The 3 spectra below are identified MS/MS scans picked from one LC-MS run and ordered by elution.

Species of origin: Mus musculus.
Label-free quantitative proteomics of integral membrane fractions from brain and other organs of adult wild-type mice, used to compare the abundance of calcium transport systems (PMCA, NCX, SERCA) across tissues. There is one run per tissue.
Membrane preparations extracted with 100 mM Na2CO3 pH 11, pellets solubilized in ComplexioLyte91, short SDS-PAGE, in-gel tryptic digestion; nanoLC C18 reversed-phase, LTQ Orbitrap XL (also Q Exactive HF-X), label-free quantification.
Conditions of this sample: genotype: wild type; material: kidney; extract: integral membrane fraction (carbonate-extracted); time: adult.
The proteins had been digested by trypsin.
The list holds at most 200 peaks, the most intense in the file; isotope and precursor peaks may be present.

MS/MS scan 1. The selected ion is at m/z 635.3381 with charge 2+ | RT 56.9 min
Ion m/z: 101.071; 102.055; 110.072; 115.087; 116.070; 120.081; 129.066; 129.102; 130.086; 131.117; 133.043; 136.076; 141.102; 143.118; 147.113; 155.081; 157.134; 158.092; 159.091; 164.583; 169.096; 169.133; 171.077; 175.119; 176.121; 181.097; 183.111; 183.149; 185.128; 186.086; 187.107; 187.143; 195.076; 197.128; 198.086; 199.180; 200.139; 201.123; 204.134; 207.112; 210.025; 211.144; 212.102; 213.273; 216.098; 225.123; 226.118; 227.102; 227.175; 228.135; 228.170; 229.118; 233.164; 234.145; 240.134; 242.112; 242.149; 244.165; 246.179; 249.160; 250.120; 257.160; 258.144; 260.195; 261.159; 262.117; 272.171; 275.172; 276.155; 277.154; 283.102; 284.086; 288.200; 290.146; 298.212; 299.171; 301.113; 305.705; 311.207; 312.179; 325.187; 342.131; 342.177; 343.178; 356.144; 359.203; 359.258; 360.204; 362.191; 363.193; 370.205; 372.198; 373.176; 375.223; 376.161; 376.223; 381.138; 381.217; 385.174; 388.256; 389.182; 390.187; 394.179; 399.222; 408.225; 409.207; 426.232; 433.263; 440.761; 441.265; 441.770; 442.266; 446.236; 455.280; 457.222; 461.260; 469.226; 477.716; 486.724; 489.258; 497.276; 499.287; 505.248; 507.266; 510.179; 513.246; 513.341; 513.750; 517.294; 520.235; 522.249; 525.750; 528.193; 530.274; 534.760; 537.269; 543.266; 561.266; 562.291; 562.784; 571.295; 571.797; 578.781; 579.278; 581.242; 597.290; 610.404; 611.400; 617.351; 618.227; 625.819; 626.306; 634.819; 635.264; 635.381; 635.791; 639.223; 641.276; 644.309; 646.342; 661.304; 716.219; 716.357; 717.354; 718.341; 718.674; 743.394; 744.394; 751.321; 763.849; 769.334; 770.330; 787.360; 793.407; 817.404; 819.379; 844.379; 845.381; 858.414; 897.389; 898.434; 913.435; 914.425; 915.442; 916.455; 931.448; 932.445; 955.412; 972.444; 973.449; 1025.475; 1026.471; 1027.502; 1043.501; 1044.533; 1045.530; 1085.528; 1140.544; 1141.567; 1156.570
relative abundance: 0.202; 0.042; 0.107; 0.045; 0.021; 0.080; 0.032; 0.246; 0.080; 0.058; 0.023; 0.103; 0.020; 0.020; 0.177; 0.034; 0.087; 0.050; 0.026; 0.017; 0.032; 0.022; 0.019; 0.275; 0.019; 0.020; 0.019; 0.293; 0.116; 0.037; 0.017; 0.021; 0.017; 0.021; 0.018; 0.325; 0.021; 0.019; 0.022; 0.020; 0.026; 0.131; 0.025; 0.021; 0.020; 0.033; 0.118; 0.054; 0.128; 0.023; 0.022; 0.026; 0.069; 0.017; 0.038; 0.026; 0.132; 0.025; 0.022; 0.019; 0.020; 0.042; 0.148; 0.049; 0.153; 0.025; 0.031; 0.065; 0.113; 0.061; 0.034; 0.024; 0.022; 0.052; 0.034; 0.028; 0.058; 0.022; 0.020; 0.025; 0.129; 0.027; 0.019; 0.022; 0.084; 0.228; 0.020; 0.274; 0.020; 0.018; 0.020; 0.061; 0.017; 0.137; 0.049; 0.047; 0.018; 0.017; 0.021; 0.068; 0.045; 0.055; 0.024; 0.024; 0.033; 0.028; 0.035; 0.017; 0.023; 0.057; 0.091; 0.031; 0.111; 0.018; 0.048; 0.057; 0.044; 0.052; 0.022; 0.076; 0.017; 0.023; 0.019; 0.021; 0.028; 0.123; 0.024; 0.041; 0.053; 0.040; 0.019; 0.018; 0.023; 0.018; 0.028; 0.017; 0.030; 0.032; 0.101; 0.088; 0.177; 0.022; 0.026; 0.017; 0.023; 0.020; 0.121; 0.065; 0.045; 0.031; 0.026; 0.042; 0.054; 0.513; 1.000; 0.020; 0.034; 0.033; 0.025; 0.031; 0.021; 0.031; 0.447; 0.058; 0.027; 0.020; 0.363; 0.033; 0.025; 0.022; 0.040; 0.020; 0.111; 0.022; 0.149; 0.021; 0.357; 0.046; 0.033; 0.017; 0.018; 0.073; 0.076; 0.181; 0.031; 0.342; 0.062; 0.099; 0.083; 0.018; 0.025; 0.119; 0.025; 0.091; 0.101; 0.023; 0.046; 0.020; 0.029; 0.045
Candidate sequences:
1) ILQGDPEEIQK, probability 0.99
Monoisotopic mass: 1268.6612 Da
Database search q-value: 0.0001
Measured neutral mass: 1268.662 Da
Fragment assignments: {"101.071": "imm. Q", "102.055": "imm. E", "129.102": "y1-H2O", "130.086": "y1-NH3", "147.113": "y1", "199.180": "a2", "227.175": "b2", "257.160": "y2-H2O", "258.144": "y2-NH3", "275.172": "y2", "299.171": "LQG internal", "301.113": "QGD internal", "342.131": "DPE internal", "356.144": "PEE internal", "372.198": "y6++", "388.256": "y3", "469.226": "PEEI internal", "499.287": "y4-H2O", "513.246": "y9-H2O++", "513.750": "y9-H2O++ M+1", "517.294": "y4", "522.249": "y9++", "597.290": "PEEIQ internal", "646.342": "y5", "743.394": "y6", "744.394": "y6 M+1", "858.414": "y7", "915.442": "y8", "1026.471": "y9-NH3", "1043.501": "y9"}
Likely also present: GAPLNTPVTEDR (2+, m/z 635.33): b2 129.066, y1 175.119, b3 226.118, y2 290.146, y4 520.235, y6 716.357, y7 817.404, y8 931.448, y9 1044.533

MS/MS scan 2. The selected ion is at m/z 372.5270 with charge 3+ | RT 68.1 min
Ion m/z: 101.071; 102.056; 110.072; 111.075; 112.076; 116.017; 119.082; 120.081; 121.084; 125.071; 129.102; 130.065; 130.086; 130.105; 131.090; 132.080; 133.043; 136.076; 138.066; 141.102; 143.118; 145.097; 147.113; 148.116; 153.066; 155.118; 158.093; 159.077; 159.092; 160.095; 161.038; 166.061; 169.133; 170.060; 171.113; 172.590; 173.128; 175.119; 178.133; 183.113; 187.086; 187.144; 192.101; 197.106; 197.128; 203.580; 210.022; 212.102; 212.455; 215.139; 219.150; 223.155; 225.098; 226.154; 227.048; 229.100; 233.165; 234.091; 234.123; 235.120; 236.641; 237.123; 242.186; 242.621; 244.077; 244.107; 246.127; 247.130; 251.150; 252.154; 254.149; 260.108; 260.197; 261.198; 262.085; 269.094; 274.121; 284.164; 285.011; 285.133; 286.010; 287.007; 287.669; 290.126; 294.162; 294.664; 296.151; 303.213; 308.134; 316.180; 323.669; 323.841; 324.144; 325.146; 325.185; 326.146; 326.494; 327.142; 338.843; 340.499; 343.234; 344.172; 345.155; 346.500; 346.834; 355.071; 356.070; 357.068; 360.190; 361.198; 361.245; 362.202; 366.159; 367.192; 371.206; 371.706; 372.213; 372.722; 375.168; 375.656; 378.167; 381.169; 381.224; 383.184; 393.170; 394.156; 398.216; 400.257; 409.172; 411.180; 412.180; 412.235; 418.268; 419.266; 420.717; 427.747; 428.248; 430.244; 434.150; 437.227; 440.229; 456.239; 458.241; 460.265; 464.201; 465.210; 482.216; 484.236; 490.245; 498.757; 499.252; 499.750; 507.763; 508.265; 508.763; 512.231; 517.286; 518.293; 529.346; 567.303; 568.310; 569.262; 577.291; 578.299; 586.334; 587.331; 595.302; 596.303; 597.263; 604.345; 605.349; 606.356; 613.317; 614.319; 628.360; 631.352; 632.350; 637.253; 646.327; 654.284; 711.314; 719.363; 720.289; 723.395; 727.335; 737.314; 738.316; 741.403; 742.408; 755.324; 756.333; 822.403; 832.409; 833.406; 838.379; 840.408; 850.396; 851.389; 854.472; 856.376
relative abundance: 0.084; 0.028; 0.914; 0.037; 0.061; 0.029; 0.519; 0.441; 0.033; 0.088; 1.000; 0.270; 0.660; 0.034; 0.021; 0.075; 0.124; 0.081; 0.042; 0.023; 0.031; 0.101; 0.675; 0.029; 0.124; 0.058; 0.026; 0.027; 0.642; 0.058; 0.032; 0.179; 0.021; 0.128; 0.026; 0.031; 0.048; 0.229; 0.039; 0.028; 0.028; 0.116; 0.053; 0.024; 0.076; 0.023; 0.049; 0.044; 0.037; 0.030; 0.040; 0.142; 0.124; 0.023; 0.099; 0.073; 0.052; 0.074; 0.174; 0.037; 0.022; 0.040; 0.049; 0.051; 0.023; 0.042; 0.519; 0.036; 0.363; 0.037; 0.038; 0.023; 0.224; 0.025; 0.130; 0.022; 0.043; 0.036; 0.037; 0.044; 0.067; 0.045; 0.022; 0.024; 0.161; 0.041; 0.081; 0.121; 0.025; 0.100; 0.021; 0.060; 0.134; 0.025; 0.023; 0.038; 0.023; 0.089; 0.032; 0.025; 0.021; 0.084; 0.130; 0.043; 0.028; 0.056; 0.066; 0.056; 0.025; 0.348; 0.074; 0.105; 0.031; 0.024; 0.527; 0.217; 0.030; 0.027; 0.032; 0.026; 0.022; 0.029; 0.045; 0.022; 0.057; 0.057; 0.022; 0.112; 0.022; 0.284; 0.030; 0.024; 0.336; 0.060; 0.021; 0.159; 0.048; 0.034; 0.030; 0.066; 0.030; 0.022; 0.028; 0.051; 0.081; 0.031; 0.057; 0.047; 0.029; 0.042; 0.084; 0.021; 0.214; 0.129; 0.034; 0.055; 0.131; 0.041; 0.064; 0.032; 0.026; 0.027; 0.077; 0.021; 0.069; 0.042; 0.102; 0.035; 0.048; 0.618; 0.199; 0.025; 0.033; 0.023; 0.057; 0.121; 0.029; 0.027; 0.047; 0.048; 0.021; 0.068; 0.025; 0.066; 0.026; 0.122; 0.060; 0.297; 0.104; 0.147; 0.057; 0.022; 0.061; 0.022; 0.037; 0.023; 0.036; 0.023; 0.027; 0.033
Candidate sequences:
1) TC(cam)LHWGTLK, probability 0.99
Monoisotopic mass: 1114.5593 Da
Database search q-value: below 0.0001
Measured neutral mass: 1114.559 Da
Fragment assignments: {"110.072": "imm. H", "111.075": "imm. H M+1", "129.102": "y1-H2O", "130.086": "y1-NH3", "130.105": "y1-H2O M+1", "131.090": "y1-NH3 M+1", "133.043": "imm. C(cam)", "147.113": "y1", "148.116": "y1 M+1", "159.092": "imm. W", "160.095": "imm. W M+1", "234.091": "a2", "242.186": "y2-H2O", "244.077": "b2-H2O", "260.197": "y2", "261.198": "y2 M+1", "262.085": "b2", "294.162": "y5-NH3++", "294.664": "y5-NH3++ M+1", "327.142": "WGT-H2O internal", "338.843": "y8+++", "343.234": "y3-H2O", "345.155": "WGT internal", "361.245": "y3", "375.168": "b3", "378.167": "b6++", "381.169": "HWG internal", "400.257": "y4-H2O", "411.180": "C(cam)LH internal", "412.180": "C(cam)LH internal M+1", "418.268": "y4", "427.747": "y7++", "428.248": "y7++ M+1", "437.227": "LHW internal", "458.241": "WGTL internal", "482.216": "HWGT internal", "484.236": "a4", "498.757": "y8-H2O++", "499.252": "y8-NH3++", "499.750": "y8-NH3++ M+1", "507.763": "y8++", "508.265": "y8++ M+1", "508.763": "y8++ M+2", "512.231": "b4", "586.334": "y5-H2O", "597.263": "C(cam)LHW internal", "604.345": "y5", "605.349": "y5 M+1", "606.356": "y5 M+2", "723.395": "y6-H2O", "727.335": "a6", "737.314": "b6-H2O", "738.316": "b6-H2O M+1", "741.403": "y6", "742.408": "y6 M+1", "755.324": "b6", "756.333": "b6 M+1", "856.376": "b7"}

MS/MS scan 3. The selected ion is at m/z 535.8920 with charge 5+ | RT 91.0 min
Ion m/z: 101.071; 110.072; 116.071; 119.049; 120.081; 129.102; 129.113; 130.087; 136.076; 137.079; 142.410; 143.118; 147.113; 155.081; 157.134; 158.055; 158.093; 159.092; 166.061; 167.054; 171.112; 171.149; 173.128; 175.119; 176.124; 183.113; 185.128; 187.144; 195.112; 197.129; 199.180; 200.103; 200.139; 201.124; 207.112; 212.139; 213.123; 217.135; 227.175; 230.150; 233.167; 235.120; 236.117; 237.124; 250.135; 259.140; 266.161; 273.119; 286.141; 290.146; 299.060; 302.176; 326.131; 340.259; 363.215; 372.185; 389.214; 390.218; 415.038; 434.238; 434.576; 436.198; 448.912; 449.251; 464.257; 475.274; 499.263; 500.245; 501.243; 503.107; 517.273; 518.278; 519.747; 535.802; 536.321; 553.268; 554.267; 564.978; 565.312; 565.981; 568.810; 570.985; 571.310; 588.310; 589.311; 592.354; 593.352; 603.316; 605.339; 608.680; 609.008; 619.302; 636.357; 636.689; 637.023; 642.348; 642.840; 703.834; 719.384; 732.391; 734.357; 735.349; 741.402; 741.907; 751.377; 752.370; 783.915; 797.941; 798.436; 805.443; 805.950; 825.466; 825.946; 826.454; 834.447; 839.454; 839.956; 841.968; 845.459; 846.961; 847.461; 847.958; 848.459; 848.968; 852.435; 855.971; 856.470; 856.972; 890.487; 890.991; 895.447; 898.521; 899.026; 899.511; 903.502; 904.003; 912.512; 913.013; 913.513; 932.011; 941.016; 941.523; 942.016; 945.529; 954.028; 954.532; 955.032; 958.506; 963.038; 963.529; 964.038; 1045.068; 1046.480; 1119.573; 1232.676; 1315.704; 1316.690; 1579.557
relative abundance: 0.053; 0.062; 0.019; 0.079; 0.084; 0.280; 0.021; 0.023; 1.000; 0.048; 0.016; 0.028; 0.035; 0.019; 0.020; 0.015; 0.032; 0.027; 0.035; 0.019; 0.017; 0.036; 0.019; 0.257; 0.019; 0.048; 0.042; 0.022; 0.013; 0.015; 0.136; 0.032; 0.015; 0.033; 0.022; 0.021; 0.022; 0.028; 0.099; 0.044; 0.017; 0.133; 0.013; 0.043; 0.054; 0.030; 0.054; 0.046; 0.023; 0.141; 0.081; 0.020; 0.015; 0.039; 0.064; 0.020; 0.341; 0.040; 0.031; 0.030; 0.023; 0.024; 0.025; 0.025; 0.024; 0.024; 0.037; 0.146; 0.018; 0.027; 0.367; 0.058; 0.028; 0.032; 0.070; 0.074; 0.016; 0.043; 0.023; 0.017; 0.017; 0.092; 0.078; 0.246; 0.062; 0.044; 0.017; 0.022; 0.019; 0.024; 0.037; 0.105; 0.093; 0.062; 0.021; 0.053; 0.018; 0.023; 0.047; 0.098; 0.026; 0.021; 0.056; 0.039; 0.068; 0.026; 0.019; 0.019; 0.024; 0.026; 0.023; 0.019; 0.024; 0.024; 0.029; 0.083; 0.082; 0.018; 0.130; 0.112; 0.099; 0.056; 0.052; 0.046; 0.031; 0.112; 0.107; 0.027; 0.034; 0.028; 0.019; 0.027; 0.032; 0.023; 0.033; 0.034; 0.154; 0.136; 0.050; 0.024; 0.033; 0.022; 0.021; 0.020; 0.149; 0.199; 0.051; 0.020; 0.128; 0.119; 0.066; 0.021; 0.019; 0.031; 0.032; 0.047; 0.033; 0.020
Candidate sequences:
1) KTPHKPFLLFRDETLTYAQVDR, probability 0.99
Monoisotopic mass: 2674.4231 Da
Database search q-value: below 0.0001
Measured neutral mass: 2674.424 Da
Fragment assignments: {"101.071": "imm. Q", "110.072": "imm. H", "120.081": "imm. F", "129.113": "imm. R", "136.076": "imm. Y", "137.079": "imm. Y M+1", "158.093": "y1-NH3", "175.119": "y1", "176.124": "y1 M+1", "195.112": "y3++", "199.180": "LL-CO internal", "200.103": "AQ internal", "212.139": "b2-H2O", "213.123": "b2-NH3", "227.175": "LL internal", "230.150": "b2", "235.120": "PH internal", "250.135": "y4-H2O++", "259.140": "y4++", "266.161": "HK internal", "273.119": "y2-NH3", "286.141": "y5-NH3++", "290.146": "y2", "363.215": "PHK internal", "372.185": "y3-NH3", "389.214": "y3", "390.218": "y3 M+1", "464.257": "b4", "499.263": "y4-H2O", "500.245": "y4-NH3", "517.273": "y4", "518.278": "y4 M+1", "570.985": "b14+++", "588.310": "y5", "589.311": "y5 M+1", "592.354": "b5", "593.352": "b5 M+1", "608.680": "b15+++", "642.348": "b16+++", "734.357": "y6-NH3", "751.377": "y6", "805.443": "b13++", "805.950": "b13++ M+1", "834.447": "b21+++", "846.961": "b14-H2O++", "847.461": "b14-H2O++ M+1", "847.958": "b14-H2O++ M+2", "848.459": "b14-H2O++ M+3", "852.435": "y7", "855.971": "b14++", "856.470": "b14++ M+1", "856.972": "b14++ M+2", "903.502": "b15-H2O++", "904.003": "b15-H2O++ M+1", "912.512": "b15++", "913.013": "b15++ M+1", "913.513": "b15++ M+2", "954.028": "b16-H2O++", "954.532": "b16-NH3++", "955.032": "b16-NH3++ M+1", "963.038": "b16++"}